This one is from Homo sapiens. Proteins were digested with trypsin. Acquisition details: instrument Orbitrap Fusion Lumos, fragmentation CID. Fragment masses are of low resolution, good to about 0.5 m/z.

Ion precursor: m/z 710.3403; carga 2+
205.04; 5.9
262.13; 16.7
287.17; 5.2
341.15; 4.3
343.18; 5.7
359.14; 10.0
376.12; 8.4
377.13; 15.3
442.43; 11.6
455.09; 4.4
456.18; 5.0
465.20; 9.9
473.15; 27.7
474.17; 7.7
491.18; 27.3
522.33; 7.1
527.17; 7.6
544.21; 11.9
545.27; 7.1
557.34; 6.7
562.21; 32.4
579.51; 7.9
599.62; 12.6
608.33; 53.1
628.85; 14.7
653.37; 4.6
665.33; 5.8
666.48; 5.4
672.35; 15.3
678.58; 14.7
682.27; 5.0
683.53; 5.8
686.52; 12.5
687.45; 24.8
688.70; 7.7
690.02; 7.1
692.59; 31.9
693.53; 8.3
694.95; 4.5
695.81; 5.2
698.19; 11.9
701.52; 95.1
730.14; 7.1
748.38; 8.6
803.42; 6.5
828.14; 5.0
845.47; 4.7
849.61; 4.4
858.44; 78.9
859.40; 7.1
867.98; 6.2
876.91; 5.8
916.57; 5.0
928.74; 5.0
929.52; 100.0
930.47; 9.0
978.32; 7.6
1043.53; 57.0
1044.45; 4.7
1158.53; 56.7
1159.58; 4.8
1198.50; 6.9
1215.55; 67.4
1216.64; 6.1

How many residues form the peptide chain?
10 amino acid residues.

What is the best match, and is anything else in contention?
(+229.16)-IVDDWANDGW, 0.99

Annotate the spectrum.
  205.04 y1
  262.13 y2
  377.13 y3
  491.18 y4
  562.21 y5
  748.38 y6
  978.32 y8
  343.18 b1
  442.43 b2
  557.34 b3
  672.35 b4
  858.44 b5
  929.52 b6
  1043.53 b7
  1158.53 b8
  1215.55 b9
  359.14 y3-H2O
  473.15 y4-H2O
  544.21 y5-H2O
  1198.50 b9-NH3
  701.52 precursor-H2O 2+
  859.40 b5 13C
  930.47 b6 13C
  1044.45 b7 13C
  1159.58 b8 13C
  1216.64 b9 13C

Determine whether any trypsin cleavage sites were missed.
None present.

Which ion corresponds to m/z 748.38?
The ion y6 accounts for m/z 748.38: the last 6 residues (WANDGW), charge 1+.

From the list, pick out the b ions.
b1, b2, b3, b4, b5, b6, b7, b8 and b9.

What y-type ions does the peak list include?
y1, y2, y3, y4, y5, y6 and y8.